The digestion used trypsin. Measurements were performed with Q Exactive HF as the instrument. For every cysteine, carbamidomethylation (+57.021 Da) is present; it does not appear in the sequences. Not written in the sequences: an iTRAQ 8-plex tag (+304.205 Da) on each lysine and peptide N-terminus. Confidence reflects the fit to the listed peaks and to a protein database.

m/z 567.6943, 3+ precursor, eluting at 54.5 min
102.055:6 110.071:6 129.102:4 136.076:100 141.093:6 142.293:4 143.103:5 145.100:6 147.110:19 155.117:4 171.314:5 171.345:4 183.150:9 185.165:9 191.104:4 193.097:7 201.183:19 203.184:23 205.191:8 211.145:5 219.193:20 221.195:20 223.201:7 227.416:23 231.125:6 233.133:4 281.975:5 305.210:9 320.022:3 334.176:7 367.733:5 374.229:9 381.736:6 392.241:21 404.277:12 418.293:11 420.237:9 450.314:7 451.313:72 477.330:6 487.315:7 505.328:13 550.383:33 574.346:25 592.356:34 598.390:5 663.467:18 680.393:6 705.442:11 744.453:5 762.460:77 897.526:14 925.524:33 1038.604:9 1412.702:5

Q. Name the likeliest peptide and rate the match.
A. SISIGYLLVK
Assignment confidence: 99%

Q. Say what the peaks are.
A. 451.313 is y1; 550.383 is y2; 663.467 is y3; 392.241 is b1; 505.328 is b2; 592.356 is b3; 705.442 is b4; 762.460 is b5; 925.524 is b6; 1038.604 is b7; 487.315 is b2-H2O; 574.346 is b3-H2O; 744.453 is b5-H2O; 477.330 is a2; 897.526 is a6; 334.176 is int(IGY); 136.076 is immonium Y; 305.210 is tag ion

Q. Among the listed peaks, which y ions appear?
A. y1, y2 and y3.

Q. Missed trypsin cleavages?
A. It has none.